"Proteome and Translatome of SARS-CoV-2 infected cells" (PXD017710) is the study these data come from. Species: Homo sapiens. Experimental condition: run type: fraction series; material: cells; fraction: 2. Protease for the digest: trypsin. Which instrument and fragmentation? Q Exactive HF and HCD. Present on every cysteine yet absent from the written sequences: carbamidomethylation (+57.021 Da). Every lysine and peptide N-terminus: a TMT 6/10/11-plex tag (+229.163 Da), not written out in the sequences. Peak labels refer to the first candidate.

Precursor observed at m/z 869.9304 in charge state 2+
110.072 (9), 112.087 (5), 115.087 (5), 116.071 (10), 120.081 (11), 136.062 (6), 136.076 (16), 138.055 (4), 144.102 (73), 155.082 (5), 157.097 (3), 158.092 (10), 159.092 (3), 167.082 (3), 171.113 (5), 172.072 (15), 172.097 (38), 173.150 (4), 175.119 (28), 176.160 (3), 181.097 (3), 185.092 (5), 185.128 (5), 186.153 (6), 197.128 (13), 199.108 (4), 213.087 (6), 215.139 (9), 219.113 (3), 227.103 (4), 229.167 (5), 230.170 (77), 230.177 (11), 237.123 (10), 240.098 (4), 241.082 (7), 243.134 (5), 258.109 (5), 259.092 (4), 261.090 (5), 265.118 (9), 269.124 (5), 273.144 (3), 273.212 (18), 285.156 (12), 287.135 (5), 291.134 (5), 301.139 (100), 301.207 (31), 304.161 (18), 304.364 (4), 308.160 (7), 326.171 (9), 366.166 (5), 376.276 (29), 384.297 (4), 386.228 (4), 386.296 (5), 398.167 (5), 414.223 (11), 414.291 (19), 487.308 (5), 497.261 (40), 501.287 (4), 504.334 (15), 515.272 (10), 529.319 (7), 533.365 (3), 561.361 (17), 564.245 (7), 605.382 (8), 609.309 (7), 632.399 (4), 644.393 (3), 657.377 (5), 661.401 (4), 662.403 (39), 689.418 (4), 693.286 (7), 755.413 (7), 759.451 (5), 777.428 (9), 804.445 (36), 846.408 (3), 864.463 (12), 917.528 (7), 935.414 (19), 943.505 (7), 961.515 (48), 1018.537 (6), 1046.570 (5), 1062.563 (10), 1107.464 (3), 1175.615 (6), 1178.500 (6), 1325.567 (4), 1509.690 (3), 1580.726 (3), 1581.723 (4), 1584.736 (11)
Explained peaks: 112.087 (imm. R-17) | 120.081 (imm. F) | 158.092 (y1-17) | 175.119 (y1) | 230.170 (tag ion) | 273.212 (a1) | 287.135 (y2-17) | 301.207 (b1) | 304.161 (y2) | 386.296 (a2) | 414.291 (b2) | 533.365 (a3) | 561.361 (b3) | 564.245 (y4) | 632.399 (b4) | 689.418 (b5) | 693.286 (y5) | 804.445 (b6) | 917.528 (b7) | 935.414 (y7) | 1046.570 (b8) | 1107.464 (y9) | 1175.615 (b9) | 1178.500 (y10) | 1325.567 (y11)
Peptide candidates:
1. ALFAGDIEEMEER | confident
Elemental formula: C72[13C]4H120N17[15N]O26S | Calculated mass: 1737.8446 Da | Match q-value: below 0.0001 | Source protein: Zinc phosphodiesterase ELAC protein 2 (ELAC2, Q9BQ52) | Protein's organism: Homo sapiens | Measured neutral mass: 1737.846 Da